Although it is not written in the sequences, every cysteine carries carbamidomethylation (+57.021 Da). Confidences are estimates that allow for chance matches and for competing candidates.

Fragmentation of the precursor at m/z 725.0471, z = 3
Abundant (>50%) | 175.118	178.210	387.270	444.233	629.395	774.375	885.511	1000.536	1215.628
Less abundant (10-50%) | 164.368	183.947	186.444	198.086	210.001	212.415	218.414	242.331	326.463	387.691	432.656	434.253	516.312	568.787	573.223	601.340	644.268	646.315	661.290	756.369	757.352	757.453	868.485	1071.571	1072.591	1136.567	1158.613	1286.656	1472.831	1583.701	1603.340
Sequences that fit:
* QAFQDALLAGSADQQLELVR (0.99)
Theoretical neutral mass: 2172.1175 Da
Share of listed intensity explained: 62%
Cleavages seen: 13 of 19
Protein: Xanthine/uracil permease (MSMEI_1255, I7G3I6)
Taxon: Mycolicibacterium smegmatis
Observed mass: 2172.119 Da
Assigned peaks: y1 at 175.12, y3 at 387.27, y7-H2O 2+ at 434.25, y4 at 516.31, b5-NH3 at 573.22, y5 at 629.40, b6-NH3 at 644.27, b6 at 661.29, b7-H2O at 756.37, b7-NH3 at 757.35, y6 at 757.45, b7 at 774.38, y7-NH3 at 868.49, y7 at 885.51, y8 at 1000.54, y9 at 1071.57, y10 at 1158.61, y11 at 1215.63, y12 at 1286.66

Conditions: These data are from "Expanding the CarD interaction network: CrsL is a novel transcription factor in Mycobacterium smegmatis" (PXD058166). Organism(s): Mycolicibacterium smegmatis. Sample details: material: cells; genotype: CarD-FLAG; treatment: anhydrotetracycline induction; dose: 1 ng/mL anhydrotetracycline; time: stationary phase (24 h); medium: Middlebrook 7H9 with 0.2% glycerol and 0.05% Tween 80; extract: anti-FLAG immunoprecipitation eluate. The peptides come from proteins digested with trypsin. Fragmentation by HCD; spectra measured on Orbitrap Fusion Lumos.